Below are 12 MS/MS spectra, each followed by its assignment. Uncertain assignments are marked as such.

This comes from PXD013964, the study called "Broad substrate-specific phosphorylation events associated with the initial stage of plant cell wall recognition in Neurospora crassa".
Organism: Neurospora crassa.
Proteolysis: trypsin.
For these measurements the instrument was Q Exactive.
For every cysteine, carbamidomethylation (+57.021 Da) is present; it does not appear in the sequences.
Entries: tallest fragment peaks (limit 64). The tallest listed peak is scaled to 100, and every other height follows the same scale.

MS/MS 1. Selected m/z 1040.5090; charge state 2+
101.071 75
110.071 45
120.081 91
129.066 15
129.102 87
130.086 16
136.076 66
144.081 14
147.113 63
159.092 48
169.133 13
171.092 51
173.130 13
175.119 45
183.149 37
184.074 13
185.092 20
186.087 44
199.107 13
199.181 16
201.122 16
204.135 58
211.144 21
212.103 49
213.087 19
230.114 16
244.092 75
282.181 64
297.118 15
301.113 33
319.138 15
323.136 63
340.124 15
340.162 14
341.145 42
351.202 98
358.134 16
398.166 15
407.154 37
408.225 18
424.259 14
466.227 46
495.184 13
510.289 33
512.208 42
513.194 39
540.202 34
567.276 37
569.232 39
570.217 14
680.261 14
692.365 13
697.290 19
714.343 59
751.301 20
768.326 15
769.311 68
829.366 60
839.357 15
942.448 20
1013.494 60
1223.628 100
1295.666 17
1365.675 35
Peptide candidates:
* QTQGDGQAAPIAIDFTDFGK: 0.99
Observed mass: 2079.003 Da
Stretches of unproven order: Q1-T2, Q3-A9, P10-I11
Identified fragments:
* 1223.628 = y11
* 351.202 = y3
* 120.081 = F immonium
* 129.102 = y1-H2O
* 101.071 = a1
* 769.311 = b8-NH3
* 282.181 = int(API)
* 147.113 = y1
* 1013.494 = y9
* 829.366 = y7
* 714.343 = y6
* 204.135 = y2
* 212.103 = b2-H2O
* 466.227 = y4
* 186.087 = int(QG)
* 341.145 = b3-NH3
* 512.208 = b5-H2O
* 513.194 = b5-NH3
* 569.232 = b6-H2O
* 567.276 = y5
* 183.149 = int(PI-CO)
* 301.113 = int(QGD)
* 510.289 = int(PIAID)
* 211.144 = int(PI)
* 942.448 = y8
* 213.087 = b2-NH3
* 697.290 = b7-H2O
* 230.114 = b2
* 358.134 = int(QGDG)
* 130.086 = y1-NH3
* 398.166 = b4-NH3
* 839.357 = b9-H2O
* 768.326 = b8-H2O
* 570.217 = b6-NH3
* 340.162 = b3-H2O

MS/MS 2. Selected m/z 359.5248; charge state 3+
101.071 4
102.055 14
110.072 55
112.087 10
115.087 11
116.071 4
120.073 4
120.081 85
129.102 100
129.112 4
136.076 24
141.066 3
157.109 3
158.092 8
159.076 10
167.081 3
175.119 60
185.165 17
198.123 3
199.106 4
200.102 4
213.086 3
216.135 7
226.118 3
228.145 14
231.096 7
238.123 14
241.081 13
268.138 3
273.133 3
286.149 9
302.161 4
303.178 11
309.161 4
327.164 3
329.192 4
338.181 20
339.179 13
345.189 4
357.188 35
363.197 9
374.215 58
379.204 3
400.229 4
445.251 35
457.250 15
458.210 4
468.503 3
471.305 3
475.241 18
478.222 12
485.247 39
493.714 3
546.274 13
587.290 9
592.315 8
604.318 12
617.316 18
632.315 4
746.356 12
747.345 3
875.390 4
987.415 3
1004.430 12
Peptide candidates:
* RAEQFAAQR: 0.99
Observed mass: 1075.553 Da
Stretches of unproven order: R1-A2
Identified fragments:
* 120.081 = F immonium
* 175.119 = y1
* 374.215 = y3
* 485.247 = b4
* 445.251 = y4
* 357.188 = b3
* 457.250 = a4
* 228.145 = b2
* 102.055 = E immonium
* 339.179 = b3-H2O
* 604.318 = a5
* 303.178 = y2
* 112.087 = R-NH3 immonium
* 286.149 = y2-NH3
* 592.315 = y5
* 158.092 = y1-NH3
* 129.112 = a1
* 101.071 = Q immonium
* 200.102 = int(AQ)
* 632.315 = b5
* 329.192 = a3
* 157.109 = y1-H2O

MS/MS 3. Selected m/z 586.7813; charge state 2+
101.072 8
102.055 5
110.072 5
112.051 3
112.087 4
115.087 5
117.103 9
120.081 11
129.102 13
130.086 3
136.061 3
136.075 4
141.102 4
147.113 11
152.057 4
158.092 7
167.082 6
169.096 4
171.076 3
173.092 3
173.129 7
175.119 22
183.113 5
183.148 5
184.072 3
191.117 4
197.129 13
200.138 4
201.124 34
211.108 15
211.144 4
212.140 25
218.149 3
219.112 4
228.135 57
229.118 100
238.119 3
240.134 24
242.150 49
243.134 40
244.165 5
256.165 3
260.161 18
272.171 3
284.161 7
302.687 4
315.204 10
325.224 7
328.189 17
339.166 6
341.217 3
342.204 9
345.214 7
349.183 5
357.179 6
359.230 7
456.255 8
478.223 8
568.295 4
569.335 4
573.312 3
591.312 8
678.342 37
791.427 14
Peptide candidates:
* TS(+79.97)LISIESSR: 0.85
Observed mass: 1171.548 Da
Stretches of unproven order: T1-L3
Identified fragments:
* 678.342 = y6
* 175.119 = y1
* 791.427 = y7
* 478.223 = y4
* 591.312 = y5
* 158.092 = y1-NH3
* 284.161 = b3-H3PO4
* 102.055 = E immonium
* 349.183 = y3
* 112.087 = R-NH3 immonium
* 171.076 = b2-H3PO4

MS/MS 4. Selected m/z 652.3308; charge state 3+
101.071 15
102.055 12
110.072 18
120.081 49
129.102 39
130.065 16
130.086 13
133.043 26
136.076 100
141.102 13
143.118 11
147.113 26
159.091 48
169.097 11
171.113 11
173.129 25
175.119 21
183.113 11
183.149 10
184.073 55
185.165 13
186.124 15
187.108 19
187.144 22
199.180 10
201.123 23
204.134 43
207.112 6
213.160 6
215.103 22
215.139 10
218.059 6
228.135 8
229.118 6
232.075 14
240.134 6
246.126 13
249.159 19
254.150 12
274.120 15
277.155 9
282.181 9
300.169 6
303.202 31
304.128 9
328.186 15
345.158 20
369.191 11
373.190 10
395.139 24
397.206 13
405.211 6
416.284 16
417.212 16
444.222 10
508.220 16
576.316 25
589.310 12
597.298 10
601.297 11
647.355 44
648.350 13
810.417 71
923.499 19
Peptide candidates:
* VDIWSLGCTLYACLVGK: 0.99
Observed mass: 1953.971 Da
Stretches of unproven order: V1-D2, W4-S5, L6-T9
Identified fragments:
* 136.076 = Y immonium
* 810.417 = y7
* 159.091 = W immonium
* 647.355 = y6
* 204.134 = y2
* 129.102 = y1-H2O
* 303.202 = y3
* 133.043 = C(cam) immonium
* 147.113 = y1
* 576.316 = y5
* 173.129 = int(SL-CO)
* 395.139 = int(YAC)
* 201.123 = int(SL)
* 215.103 = b2
* 187.144 = int(TL-CO)
* 345.158 = int(ACL)
* 249.159 = int(LY-CO)
* 187.108 = a2
* 923.499 = y8
* 416.284 = y4
* 508.220 = int(LYAC)
* 328.186 = b3
* 186.124 = y2-H2O
* 274.120 = int(WS)
* 232.075 = int(AC)
* 185.165 = int(LV-CO)
* 130.086 = y1-NH3
* 183.113 = int(SL-H2O)
* 171.113 = int(LG)
* 601.297 = b5
* 143.118 = int(LG-CO)
* 373.190 = int(CLV)
* 444.222 = int(WSLG)
* 215.139 = int(TL)
* 277.155 = int(LY)
* 229.118 = int(DI)
* 218.059 = int(GC)
* 300.169 = int(IW)
* 213.160 = int(LV)

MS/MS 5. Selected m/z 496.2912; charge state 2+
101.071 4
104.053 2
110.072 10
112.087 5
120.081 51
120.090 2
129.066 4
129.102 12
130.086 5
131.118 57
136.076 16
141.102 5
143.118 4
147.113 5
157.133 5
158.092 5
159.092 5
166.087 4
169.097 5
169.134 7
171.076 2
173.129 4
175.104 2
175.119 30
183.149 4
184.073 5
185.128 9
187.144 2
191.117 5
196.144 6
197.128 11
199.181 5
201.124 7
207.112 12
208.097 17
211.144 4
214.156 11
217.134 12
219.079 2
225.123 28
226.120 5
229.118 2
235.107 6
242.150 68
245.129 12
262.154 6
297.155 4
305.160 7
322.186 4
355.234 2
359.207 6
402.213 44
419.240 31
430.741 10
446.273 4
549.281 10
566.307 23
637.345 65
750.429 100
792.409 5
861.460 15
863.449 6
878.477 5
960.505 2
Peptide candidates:
* LQIAFPFR: 0.99
Observed mass: 990.568 Da
Stretches of unproven order: L1-Q2
Identified fragments:
* 750.429 = y6
* 242.150 = b2
* 637.345 = y5
* 120.081 = F immonium
* 402.213 = y3-NH3
* 419.240 = y3
* 175.119 = y1
* 225.123 = b2-NH3
* 566.307 = y4
* 861.460 = y7-NH3
* 217.134 = int(FP-CO)
* 245.129 = int(FP)
* 214.156 = a2
* 549.281 = y4-NH3
* 185.128 = int(IA)
* 305.160 = y2-NH3
* 158.092 = y1-NH3
* 157.133 = int(IA-CO)
* 112.087 = R-NH3 immonium
* 101.071 = Q immonium
* 322.186 = y2
* 355.234 = b3

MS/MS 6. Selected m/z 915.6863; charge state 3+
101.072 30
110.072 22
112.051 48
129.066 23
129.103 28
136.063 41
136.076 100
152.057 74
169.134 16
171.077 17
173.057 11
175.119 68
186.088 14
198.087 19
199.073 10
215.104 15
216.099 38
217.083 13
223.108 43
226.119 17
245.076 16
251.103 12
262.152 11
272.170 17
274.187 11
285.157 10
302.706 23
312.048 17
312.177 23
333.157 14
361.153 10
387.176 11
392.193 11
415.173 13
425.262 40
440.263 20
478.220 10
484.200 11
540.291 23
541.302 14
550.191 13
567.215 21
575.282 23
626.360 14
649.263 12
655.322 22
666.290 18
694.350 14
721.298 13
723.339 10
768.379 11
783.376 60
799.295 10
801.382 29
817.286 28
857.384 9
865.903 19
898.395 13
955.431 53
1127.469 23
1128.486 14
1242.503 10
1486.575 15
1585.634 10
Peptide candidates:
* GASYSS(+79.97)ENGQVVDEDGDGDGADDLHR: 0.75
* GASYS(+79.97)SENGQVVDEDGDGDGADDLHR: 0.20
Observed mass: 2744.037 Da
Identified fragments (best match):
* 136.076 = Y immonium
* 175.119 = y1
* 783.376 = y7
* 955.431 = y9
* 223.108 = int(SY-CO)
* 425.262 = y3
* 216.099 = b3
* 101.072 = a2
* 540.291 = y4
* 1127.469 = y11
* 129.066 = b2
* 312.177 = y2
* 110.072 = H immonium
* 655.322 = y5
* 198.087 = b3-H2O
* 245.076 = int(DE)
* 1486.575 = y14
* 215.104 = int(VD)
* 186.088 = int(GQ)
* 217.083 = int(DE-CO)
* 898.395 = y8
* 251.103 = int(SY)
* 392.193 = y7(2+)
* 173.057 = int(DG)
* 1242.503 = y12
* 478.220 = y9(2+)
* 1585.634 = y15
* 361.153 = b4-H2O
* 285.157 = int(GQV)

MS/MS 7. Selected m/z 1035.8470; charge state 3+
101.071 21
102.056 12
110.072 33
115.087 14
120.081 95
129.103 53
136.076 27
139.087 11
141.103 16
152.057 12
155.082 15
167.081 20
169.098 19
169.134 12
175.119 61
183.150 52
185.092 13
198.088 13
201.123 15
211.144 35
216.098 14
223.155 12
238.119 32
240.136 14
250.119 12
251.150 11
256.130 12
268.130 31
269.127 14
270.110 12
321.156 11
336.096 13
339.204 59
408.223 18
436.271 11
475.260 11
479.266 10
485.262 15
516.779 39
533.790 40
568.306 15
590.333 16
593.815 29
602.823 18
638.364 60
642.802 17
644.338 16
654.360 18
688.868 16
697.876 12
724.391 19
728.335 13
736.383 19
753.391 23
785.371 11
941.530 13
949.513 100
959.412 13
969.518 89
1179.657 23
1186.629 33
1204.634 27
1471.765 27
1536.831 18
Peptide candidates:
* KLGHSEFGLPIQSAAPSTPGT(+79.97)PVDSTFKR: 0.70
* KLGHSEFGLPIQSAAPST(+79.97)PGTPVDSTFKR: 0.25
Observed mass: 3104.519 Da
Identified fragments (best match):
* 949.513 = y8
* 120.081 = F immonium
* 969.518 = b9
* 175.119 = y1
* 638.364 = y5
* 339.204 = int(PIQ)
* 183.150 = int(LP-CO)
* 533.790 = b10(2+)
* 516.779 = y9-H3PO4(2+)
* 211.144 = int(LP)
* 110.072 = H immonium
* 1186.629 = y11-H3PO4
* 238.119 = int(APS-H2O)
* 593.815 = y11-H3PO4(2+)
* 1471.765 = y14-H3PO4
* 1179.657 = b11
* 753.391 = y6
* 101.071 = Q immonium
* 167.081 = int(PS-H2O)
* 169.098 = int(AP)
* 736.383 = y14-H3PO4(2+)
* 724.391 = b14-H2O(2+)
* 654.360 = b12(2+)
* 1536.831 = b15
* 642.802 = y11(2+)
* 688.868 = b13-H2O(2+)
* 141.103 = b3-H2O(2+)
* 590.333 = b11(2+)
* 644.338 = y12-H3PO4(2+)
* 485.262 = b9(2+)
* 155.082 = int(PG)
* 240.136 = int(AAP)
* 216.098 = int(QS)
* 336.096 = int(PGT(+79.97))
* 185.092 = int(PS)
* 198.088 = int(QS-H2O)
* 728.335 = y13-NH3(2+)
* 102.056 = E immonium
* 697.876 = b13(2+)
* 256.130 = int(APS)
* 785.371 = y14(2+)
* 475.260 = y8(2+)
* 436.271 = b4

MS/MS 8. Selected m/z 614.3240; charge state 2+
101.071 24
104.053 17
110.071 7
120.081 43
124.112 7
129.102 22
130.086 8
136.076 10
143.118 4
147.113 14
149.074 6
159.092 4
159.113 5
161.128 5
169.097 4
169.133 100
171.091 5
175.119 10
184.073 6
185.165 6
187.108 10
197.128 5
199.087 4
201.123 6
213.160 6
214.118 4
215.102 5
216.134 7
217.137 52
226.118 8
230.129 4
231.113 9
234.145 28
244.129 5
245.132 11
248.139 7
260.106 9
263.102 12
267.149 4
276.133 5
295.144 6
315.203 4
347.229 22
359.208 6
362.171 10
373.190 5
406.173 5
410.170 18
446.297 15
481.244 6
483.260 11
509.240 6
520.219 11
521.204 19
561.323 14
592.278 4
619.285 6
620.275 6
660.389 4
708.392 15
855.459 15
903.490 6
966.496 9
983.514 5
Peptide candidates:
* LMQFFDVLSK: 0.99
Observed mass: 1226.633 Da
Stretches of unproven order: L1-M2
Identified fragments:
* 217.137 = a2
* 120.081 = F immonium
* 234.145 = y2
* 101.071 = Q immonium
* 347.229 = y3
* 129.102 = y1-H2O
* 410.170 = int(FFD)
* 104.053 = M immonium
* 708.392 = y6
* 855.459 = y7
* 446.297 = y4
* 147.113 = y1
* 561.323 = y5
* 483.260 = y8-H2O(2+)
* 245.132 = b2
* 362.171 = int(FDV)
* 966.496 = y8-NH3
* 130.086 = y1-NH3
* 216.134 = y2-H2O
* 509.240 = int(FFDV)
* 983.514 = y8
* 373.190 = b3

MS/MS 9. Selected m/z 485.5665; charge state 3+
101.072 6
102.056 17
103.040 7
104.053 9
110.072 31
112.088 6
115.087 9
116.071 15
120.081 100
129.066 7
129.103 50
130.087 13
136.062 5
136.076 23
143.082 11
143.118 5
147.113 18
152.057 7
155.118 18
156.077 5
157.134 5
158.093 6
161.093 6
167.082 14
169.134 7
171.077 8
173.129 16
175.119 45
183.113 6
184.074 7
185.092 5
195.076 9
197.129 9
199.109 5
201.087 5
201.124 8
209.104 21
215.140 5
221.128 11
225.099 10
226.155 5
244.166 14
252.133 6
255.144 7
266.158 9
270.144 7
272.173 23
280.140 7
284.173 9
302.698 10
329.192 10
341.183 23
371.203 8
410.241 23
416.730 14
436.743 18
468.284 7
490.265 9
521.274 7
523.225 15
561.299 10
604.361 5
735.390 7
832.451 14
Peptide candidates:
* STAS(+79.97)PVPMFKPGR: 0.50
* S(+79.97)TASPVPMFKPGR: 0.20
* ST(+79.97)ASPVPMFKPGR: 0.20
Observed mass: 1453.678 Da
Identified fragments (best match):
* 120.081 = F immonium
* 175.119 = y1
* 832.451 = y7
* 416.730 = y7(2+)
* 329.192 = y3
* 104.053 = M immonium
* 171.077 = b2-H2O
* 735.390 = y6
* 161.093 = a2
* 158.093 = y1-NH3
* 112.088 = R-NH3 immonium
* 604.361 = y5

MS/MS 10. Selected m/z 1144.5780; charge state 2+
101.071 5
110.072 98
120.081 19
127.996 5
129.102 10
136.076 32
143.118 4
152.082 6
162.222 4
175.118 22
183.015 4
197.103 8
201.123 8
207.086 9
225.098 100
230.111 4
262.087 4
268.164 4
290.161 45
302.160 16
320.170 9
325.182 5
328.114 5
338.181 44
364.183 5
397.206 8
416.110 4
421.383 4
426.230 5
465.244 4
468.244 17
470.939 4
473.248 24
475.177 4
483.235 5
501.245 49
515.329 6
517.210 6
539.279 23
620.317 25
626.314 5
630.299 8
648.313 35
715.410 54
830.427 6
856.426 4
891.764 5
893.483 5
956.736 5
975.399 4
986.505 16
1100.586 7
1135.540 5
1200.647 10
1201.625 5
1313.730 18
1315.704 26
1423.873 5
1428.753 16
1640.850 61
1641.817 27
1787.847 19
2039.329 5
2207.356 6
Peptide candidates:
* HSLYFPDDITLGVDAENLIR: 0.99
Observed mass: 2287.141 Da
Stretches of unproven order: H1-S2, P6-D7, T10-V13, A15-E16, N17-I19
Identified fragments:
* 225.098 = b2
* 110.072 = H immonium
* 1640.850 = y15
* 715.410 = y6
* 501.245 = b4
* 338.181 = b3
* 648.313 = b5
* 136.076 = Y immonium
* 620.317 = a5
* 473.248 = a4
* 175.118 = y1
* 120.081 = F immonium
* 1313.730 = y12
* 1428.753 = y13
* 1200.647 = y11
* 320.170 = b3-H2O
* 207.086 = b2-H2O
* 197.103 = a2
* 201.123 = int(SL)
* 630.299 = b5-H2O
* 830.427 = y7
* 515.329 = y4
* 328.114 = int(PDD)
* 364.183 = int(SLY)
* 483.235 = b4-H2O

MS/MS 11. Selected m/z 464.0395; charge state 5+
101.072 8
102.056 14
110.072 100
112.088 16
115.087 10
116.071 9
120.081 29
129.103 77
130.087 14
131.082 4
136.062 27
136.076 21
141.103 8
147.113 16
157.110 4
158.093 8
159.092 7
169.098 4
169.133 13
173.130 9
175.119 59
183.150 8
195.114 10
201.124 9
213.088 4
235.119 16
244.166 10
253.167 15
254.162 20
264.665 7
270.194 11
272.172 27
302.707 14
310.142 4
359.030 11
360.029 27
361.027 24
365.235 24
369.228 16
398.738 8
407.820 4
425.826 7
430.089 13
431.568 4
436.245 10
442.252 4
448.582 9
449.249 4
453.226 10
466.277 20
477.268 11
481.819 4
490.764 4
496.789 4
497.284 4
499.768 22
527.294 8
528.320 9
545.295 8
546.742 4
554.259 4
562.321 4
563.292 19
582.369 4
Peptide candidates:
* IRPSKVDSDLDSIRST(+79.97)PPPR: 0.50
* IRPSKVDSDLDS(+79.97)IRSTPPPR: 0.30
* IRPSKVDSDLDSIRS(+79.97)TPPPR: 0.15
Observed mass: 2315.161 Da
Identified fragments (best match):
* 175.119 = y1
* 272.172 = y2
* 499.768 = b9(2+)
* 466.277 = y4
* 254.162 = y2-H2O
* 112.088 = R-NH3 immonium
* 369.228 = y3
* 253.167 = b2-NH3
* 270.194 = b2
* 158.093 = y1-NH3
* 398.738 = b7(2+)
* 496.789 = y9-H3PO4(2+)
* 490.764 = b9-H2O(2+)
* 582.369 = b5
* 157.110 = y1-H2O
* 449.249 = y4-NH3
* 442.252 = b8(2+)

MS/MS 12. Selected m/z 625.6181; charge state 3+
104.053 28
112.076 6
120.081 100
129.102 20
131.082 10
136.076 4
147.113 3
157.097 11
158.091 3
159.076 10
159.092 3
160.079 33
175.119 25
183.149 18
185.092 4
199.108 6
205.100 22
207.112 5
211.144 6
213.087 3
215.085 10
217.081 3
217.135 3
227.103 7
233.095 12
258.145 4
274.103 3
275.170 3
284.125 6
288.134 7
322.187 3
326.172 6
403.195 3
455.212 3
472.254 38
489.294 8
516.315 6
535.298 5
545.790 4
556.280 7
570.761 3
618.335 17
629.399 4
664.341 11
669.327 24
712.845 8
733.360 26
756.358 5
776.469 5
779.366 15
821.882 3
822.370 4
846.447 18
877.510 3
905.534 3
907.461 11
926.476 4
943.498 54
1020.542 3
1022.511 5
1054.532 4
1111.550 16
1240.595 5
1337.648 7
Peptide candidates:
* MTMSSPEGFKDENVFR: 0.99
Observed mass: 1873.832 Da
Stretches of unproven order: M1-T2, N13-V14
Identified fragments:
* 120.081 = F immonium
* 104.053 = M immonium
* 175.119 = y1
* 669.327 = y11(2+)
* 205.100 = a2
* 1111.550 = y9
* 779.366 = y6
* 233.095 = b2
* 157.097 = int(SP-CO)
* 664.341 = y5
* 907.461 = y7
* 215.085 = b2-H2O
* 712.845 = y12(2+)
* 227.103 = int(PE)
* 556.280 = y9(2+)
* 1337.648 = y11
* 199.108 = int(PE-CO)
* 284.125 = int(PEG)
* 535.298 = y4
* 1240.595 = y10
* 756.358 = y13(2+)
* 1054.532 = y8
* 185.092 = int(SP)
* 821.882 = y14(2+)
* 322.187 = y2
* 158.091 = y1-NH3